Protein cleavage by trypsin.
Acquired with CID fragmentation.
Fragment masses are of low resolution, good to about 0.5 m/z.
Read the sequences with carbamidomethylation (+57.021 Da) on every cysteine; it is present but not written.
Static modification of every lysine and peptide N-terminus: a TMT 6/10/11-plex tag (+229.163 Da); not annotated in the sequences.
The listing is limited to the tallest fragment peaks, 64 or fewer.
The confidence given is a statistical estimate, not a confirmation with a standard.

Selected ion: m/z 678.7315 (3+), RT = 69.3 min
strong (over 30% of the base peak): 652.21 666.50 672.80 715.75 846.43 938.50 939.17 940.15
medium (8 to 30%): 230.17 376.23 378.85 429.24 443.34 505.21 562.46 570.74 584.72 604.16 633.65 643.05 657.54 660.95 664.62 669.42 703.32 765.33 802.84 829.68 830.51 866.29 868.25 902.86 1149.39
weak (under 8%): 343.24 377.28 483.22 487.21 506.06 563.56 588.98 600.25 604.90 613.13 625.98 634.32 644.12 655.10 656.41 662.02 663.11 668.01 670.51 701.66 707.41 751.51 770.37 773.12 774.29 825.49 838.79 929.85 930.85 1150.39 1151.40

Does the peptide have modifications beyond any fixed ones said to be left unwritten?
Modifications to report: none.

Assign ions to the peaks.
376.23 y1+, 505.21 y2+, 604.16 y3+, 703.32 y4+, 866.29 y5+, 1149.39 y7+, 802.84 y11++, 846.43 y12++, 343.24 b1+, 600.25 b4+, 378.85 b5++, 443.34 b6++, 584.72 b8++, 666.50 b9++, 715.75 b10++, 829.68 b12++, 765.33 b11++ or y10-H2O++, 672.80 parent-H2O+++, 377.28 y1+ iso1, 506.06 y2+ iso1, 1150.39 y7+ iso1

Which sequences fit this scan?
1) ISGLREPWYVVEK: secure

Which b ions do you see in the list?
b1, b4, b5, b6, b8, b9, b10 and b12.

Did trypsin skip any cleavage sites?
Missed cleavages: 1; C-terminal to R5.

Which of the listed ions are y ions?
y1, y2, y3, y4, y5, y7, y11 and y12.